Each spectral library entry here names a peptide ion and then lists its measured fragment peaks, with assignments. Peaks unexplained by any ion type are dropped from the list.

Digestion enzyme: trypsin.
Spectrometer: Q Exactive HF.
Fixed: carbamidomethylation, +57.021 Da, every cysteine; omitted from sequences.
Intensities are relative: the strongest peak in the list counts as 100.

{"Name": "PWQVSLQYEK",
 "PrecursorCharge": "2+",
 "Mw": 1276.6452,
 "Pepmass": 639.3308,
 "ions": [[101.071,28,"Q immonium"],[102.055,23,"E immonium"],[129.102,89,"y1-H2O"],[130.086,34,"y1-NH3"],[136.076,78,"Y immonium"],[147.113,62,"y1"],[159.092,95,"W immonium"],[173.128,12,"SL-CO internal"],[183.112,10,"SL-H2O internal"],[201.123,29,"SL internal"],[228.132,11,"QV internal"],[242.150,16,"LQ internal"],[256.144,100,"a2"],[258.144,14,"y2-H2O"],[276.153,7,"y2"],[284.139,82,"b2"],[329.181,8,"SLQ internal"],[412.197,44,"b3"],[414.212,7,"WQV internal"],[439.217,31,"y3"],[567.274,13,"y4"],[580.286,9,"b5-H2O"],[598.303,12,"b5"],[630.824,8,"precursor-NH3++"],[680.357,10,"y5"],[767.388,32,"y6"],[866.461,35,"y7"],[977.492,34,"y8-NH3"],[994.527,16,"y8"],[1180.610,10,"y9"]]}
Confidence: 99%

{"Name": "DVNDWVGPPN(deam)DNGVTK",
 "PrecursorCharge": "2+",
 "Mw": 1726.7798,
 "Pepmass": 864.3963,
 "ions": [[127.086,6,"GP-CO internal"],[129.102,13,"y1-H2O"],[147.113,11,"y1"],[155.081,7,"GP internal"],[159.091,30,"W immonium"],[187.107,47,"a2"],[215.102,43,"b2"],[230.077,29,"ND internal"],[248.160,15,"y2"],[274.116,6,"DW-CO internal"],[302.112,13,"DW internal"],[329.145,22,"b3"],[386.165,6,"DNGV internal"],[401.183,9,"DWV internal"],[404.251,13,"y4"],[416.156,24,"NDW internal"],[425.169,9,"PPN(deam)D internal"],[444.172,52,"b4"],[515.220,6,"VNDW internal"],[518.292,25,"y5"],[602.257,20,"a5"],[613.222,8,"b5-NH3"],[616.296,6,"y6-NH3"],[630.251,21,"b5"],[633.320,27,"y6"],[729.316,7,"b6"],[748.349,15,"y7"],[845.398,29,"y8"],[924.438,13,"y9-H2O"],[925.424,8,"y9-NH3"],[942.453,59,"y9"],[981.462,12,"y10-H2O"],[982.451,14,"y10-NH3"],[999.472,100,"y10"],[1098.538,28,"y11"]]}
Confidence: 95%

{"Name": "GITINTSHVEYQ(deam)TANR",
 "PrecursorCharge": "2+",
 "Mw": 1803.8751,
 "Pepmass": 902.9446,
 "ions": [[143.118,32,"a2"],[171.113,44,"b2"],[175.118,31,"y1"],[187.144,34,"IT-CO internal"],[215.139,13,"IT internal"],[228.133,9,"IN internal"],[254.149,64,"b3-H2O"],[272.160,100,"b3"],[329.179,9,"TIN internal"],[360.199,7,"y3"],[367.235,11,"b4-H2O"],[461.246,47,"y4"],[559.763,13,"y9++"],[590.289,10,"y5"],[702.310,9,"y12-NH3++"],[710.826,7,"y12++"],[753.349,51,"y6"],[817.892,26,"y14++"],[864.389,15,"y7-H2O"],[882.400,91,"y7"],[894.429,12,"precursor-NH3++"],[981.458,85,"y8"],[1118.529,71,"y9"],[1205.546,74,"y10"],[1289.562,9,"y11-NH3"],[1306.607,55,"y11"],[1403.632,13,"y12-NH3"],[1420.639,87,"y12"]]}
Confidence: 98%